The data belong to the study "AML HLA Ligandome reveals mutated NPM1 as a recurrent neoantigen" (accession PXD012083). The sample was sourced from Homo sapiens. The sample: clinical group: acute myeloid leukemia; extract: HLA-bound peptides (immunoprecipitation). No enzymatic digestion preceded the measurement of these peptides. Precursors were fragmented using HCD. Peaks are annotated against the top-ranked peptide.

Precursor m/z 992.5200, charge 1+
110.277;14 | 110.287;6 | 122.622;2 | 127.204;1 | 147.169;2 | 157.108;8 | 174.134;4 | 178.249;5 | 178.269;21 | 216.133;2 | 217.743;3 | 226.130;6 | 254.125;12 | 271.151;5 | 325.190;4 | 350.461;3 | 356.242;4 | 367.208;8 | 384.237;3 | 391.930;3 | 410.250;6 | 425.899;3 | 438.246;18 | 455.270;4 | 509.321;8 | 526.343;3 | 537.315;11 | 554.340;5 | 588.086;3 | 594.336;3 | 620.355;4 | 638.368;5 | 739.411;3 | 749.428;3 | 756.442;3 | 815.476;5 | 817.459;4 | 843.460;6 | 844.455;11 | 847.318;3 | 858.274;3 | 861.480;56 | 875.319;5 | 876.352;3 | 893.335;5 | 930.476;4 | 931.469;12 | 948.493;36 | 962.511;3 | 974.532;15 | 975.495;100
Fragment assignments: b2 +RN at 271.15; b3 +I at 384.24; b4 +A at 455.27; b5 +V at 554.34; b7 +TT at 756.44; b8 +S at 843.46; b4-NH3 at 438.25; b5-NH3 at 537.32; b6-NH3 at 638.37; b7-NH3 at 739.41; a3 at 356.24; a5 at 526.34; a8 at 815.48; prec-NH3 at 975.50
Best match: RNIAVTTSM (0.99)
Precursor error: +0.7 ppm
Explained intensity: 37%
Bond coverage: 6 of 8
Protein match: Integrin alpha-L (ITGAL, P20701)
Location: 697-705
Organism: Homo sapiens